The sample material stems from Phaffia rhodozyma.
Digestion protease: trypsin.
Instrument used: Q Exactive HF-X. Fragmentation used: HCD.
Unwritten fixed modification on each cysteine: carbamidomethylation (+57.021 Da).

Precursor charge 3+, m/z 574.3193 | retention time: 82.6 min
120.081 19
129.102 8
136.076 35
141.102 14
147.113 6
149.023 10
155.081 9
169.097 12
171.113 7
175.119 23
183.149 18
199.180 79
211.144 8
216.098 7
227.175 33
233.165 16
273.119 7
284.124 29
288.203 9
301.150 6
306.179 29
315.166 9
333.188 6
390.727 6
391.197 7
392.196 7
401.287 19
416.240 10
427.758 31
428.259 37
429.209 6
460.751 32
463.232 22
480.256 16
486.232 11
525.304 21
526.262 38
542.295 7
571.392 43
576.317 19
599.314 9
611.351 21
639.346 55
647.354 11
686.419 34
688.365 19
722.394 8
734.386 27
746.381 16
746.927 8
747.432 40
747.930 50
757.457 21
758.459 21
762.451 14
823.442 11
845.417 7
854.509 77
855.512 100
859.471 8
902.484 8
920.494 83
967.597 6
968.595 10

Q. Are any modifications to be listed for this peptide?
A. Yes, it has a diglycine remnant of ubiquitin on K10.

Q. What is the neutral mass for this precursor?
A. The neutral mass is 1719.936 Da, from (m/z − 1.00728) × 3.

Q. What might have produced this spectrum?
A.
#1 PLSINYLPTK(gg)FSAR (0.99)

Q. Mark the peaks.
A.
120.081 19 immonium F
129.102 8 unassigned
136.076 35 immonium Y
141.102 14 unassigned
147.113 6 unassigned
149.023 10 unassigned
155.081 9 unassigned
169.097 12 unassigned
171.113 7 unassigned
175.119 23 y1
183.149 18 a2
199.180 79 unassigned
211.144 8 b2
216.098 7 unassigned
227.175 33 unassigned
233.165 16 unassigned
273.119 7 unassigned
284.124 29 unassigned
288.203 9 unassigned
301.150 6 unassigned
306.179 29 unassigned
315.166 9 SIN internal
333.188 6 y3
390.727 6 unassigned
391.197 7 INY internal
392.196 7 unassigned
401.287 19 unassigned
416.240 10 unassigned
427.758 31 unassigned
428.259 37 unassigned
429.209 6 unassigned
460.751 32 y7^2+
463.232 22 y4-NH3
480.256 16 y4
486.232 11 unassigned
525.304 21 b5
526.262 38 unassigned
542.295 7 unassigned
571.392 43 unassigned
576.317 19 unassigned
599.314 9 unassigned
611.351 21 unassigned
639.346 55 unassigned
647.354 11 unassigned
686.419 34 unassigned
688.365 19 b6
722.394 8 y5
734.386 27 unassigned
746.381 16 PTK(gg)FSA internal
746.927 8 unassigned
747.432 40 unassigned
747.930 50 unassigned
757.457 21 unassigned
758.459 21 unassigned
762.451 14 unassigned
823.442 11 y6
845.417 7 unassigned
854.509 77 unassigned
855.512 100 unassigned
859.471 8 unassigned
902.484 8 y7-H2O
920.494 83 y7
967.597 6 unassigned
968.595 10 unassigned

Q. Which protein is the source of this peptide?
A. Tetraspanin/Peripherin (A0A0F7SK86), residues 141 to 154.

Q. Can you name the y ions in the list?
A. y1, y3, y4, y5, y6 and y7.